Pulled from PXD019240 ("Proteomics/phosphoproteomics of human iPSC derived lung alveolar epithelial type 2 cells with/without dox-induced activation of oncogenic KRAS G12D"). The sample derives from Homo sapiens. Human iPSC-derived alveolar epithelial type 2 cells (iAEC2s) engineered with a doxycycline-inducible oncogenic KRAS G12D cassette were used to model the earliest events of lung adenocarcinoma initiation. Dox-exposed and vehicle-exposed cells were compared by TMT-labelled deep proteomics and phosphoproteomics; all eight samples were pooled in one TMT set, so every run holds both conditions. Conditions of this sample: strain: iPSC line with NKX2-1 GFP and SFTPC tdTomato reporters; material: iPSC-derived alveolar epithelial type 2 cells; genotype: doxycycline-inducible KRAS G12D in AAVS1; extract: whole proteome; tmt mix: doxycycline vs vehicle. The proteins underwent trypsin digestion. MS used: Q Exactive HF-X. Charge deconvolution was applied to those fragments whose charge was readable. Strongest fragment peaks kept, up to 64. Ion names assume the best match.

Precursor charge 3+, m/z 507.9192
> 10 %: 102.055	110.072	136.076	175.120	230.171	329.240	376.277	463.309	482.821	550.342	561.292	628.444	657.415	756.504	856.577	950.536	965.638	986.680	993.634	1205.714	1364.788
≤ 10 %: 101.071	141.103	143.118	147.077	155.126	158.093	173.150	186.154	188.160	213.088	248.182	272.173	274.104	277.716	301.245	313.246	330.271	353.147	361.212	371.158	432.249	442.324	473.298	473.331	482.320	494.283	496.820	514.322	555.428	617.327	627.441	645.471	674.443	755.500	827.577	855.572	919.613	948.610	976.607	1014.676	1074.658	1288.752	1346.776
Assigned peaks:
- 175.120: y1
- 617.327: y5
- 361.212: b1
- 432.249: b2
- 561.292: b3
- 158.093: y1-NH3
- 101.071: Q immonium
- 102.055: E immonium
- 230.171: tag ion
ID: (+229.16)-MAESQEAELER (90%)
PTMs: a TMT 6/10/11-plex tag on the N-terminus; Formula: C59[13C]4H105N16[15N]O24S; Precursor mass error: +0.9 ppm; Explained intensity: 21%; Protein match: A-kinase anchor protein 9 (AKAP9, Q99996); Protein positions: 614-624; Taxon: Homo sapiens